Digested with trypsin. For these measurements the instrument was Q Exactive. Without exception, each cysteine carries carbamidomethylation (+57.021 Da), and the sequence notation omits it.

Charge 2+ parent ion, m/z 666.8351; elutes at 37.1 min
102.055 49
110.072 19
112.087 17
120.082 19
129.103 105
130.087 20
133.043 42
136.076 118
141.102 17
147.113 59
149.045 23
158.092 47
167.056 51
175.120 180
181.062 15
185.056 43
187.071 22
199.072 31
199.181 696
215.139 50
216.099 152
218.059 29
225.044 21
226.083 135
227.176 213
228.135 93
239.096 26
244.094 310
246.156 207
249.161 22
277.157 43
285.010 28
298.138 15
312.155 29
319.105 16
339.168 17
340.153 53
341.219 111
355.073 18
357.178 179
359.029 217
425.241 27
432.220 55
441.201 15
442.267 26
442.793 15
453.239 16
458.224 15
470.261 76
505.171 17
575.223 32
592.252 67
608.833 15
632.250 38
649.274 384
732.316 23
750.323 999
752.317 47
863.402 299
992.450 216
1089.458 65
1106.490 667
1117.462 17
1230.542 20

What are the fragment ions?
ion	m/z
y1 +R	175.120
y2 +A	246.156
y4 +GE	432.220
y5 +C	592.252
y6 +G	649.274
y7 +T	750.323
y8 +I	863.402
y9 +E	992.450
y10 +N	1106.490
b2 +LI	227.176
b3 +N	341.219
b4 +E	470.261
y1-NH3	158.092
y5-NH3	575.223
y6-NH3	632.250
y7-H2O	732.316
y10-NH3	1089.458
b4-NH3	453.239
a2	199.181
a4	442.267
int(GE)	187.071
int(IT)	215.139
int(NE-CO)	216.099
int(GC)	218.059
int(NE-H2O)	226.083
int(IN)	228.135
int(NE)	244.094
int(TGC)	319.105
int(INE-H2O)	339.168
int(INE)	357.178
int(NEIT)	458.224
imm E	102.055
imm R-NH3	112.087
imm C(cam)	133.043

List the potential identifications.
  LINEITGCGEAR [99%]